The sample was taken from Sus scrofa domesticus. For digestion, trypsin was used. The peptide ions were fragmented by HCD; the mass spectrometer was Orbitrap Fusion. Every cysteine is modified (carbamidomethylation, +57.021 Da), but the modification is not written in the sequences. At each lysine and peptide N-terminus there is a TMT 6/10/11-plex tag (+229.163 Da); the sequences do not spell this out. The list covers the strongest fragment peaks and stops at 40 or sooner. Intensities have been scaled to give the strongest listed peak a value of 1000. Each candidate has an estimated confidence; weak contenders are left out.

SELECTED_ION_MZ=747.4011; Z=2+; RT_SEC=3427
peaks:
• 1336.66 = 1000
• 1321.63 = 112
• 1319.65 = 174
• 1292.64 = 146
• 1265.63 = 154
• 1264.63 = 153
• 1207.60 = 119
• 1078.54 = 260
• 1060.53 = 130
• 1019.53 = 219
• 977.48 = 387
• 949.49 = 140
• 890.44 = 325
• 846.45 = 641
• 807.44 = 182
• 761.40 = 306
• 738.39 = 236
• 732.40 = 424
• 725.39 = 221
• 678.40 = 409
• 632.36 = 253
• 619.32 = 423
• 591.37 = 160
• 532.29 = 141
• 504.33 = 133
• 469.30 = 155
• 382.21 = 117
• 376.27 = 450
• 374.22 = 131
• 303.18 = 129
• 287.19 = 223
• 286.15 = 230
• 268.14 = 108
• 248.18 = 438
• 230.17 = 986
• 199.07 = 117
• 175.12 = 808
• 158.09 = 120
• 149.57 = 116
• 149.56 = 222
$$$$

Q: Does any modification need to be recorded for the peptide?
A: No modifications to list.

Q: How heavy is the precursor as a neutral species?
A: Take the m/z, subtract 1.00728, multiply what remains by 2, and you get 1492.788 Da.

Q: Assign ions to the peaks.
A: [(175.12, "y1+ +R"), (303.18, "y2+ +Q"), (1019.53, "y9+"), (1207.60, "y11+ +ST"), (287.19, "b1+ +G"), (374.22, "b2+ +S"), (532.29, "b4+ +TG"), (619.32, "b5+ +S"), (732.40, "b6+ +L"), (846.45, "b7+ +N"), (977.48, "b8+ +M"), (1078.54, "b9+ +T"), (158.09, "y1-NH3+"), (286.15, "y2-NH3+"), (1060.53, "b9-H2O+"), (738.39, "precursor-H2O++"), (230.17, "cleaved tag")]

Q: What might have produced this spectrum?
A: GSTGSLNMTLQR
P(correct): 0.99